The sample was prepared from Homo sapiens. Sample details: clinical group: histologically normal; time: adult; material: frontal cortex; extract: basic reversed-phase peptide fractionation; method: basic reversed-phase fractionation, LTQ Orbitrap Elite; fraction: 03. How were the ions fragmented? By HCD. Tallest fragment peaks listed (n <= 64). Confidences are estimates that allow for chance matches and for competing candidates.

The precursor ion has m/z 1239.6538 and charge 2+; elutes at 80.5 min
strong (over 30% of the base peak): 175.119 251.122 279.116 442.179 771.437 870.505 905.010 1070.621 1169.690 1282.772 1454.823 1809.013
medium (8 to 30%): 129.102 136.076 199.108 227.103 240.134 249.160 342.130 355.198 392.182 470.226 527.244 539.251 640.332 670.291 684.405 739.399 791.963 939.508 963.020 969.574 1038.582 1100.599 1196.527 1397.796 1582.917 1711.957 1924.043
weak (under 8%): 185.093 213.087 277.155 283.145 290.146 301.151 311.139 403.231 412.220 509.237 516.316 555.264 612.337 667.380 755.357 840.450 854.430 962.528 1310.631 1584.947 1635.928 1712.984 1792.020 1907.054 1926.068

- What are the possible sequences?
  1. MFYIDPEKGDIVTVVSPALLDR, 0.99

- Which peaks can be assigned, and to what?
  279.116 b2, 1454.823 y14, 442.179 b3, 1809.013 y17, 1070.621 y10, 251.122 a2, 1169.690 y11, 771.437 y7, 175.119 y1, 870.505 y8, 905.010 y17^2+, 1282.772 y12, 355.198 internal-PEK, 136.076 Imm-Y, 684.405 y6, 392.182 internal-YID, 969.574 y9, 1582.917 y15, 527.244 internal-PEKGD, 227.103 internal-PE, 1924.043 y18, 1397.796 y13, 640.332 internal-PEKGDI, 249.160 internal-YI-28, 791.963 y15^2+, 342.130 internal-DPE, 670.291 b5, 539.251 internal-FYID, 1711.957 y16, 1100.599 y20^2+, 470.226 internal-DPEK, 1196.527 b10, 199.108 internal-PE-28, 277.155 internal-YI, 283.145 internal-FY-28, 290.146 y2, 311.139 internal-FY, 962.528 y18^2+, 301.151 internal-KGD, 403.231 y3, 412.220 internal-PEKG, 667.380 y6-17, 185.093 internal-SP, 854.430 b15^2+, 555.264 b4, 213.087 internal-DP, 516.316 y4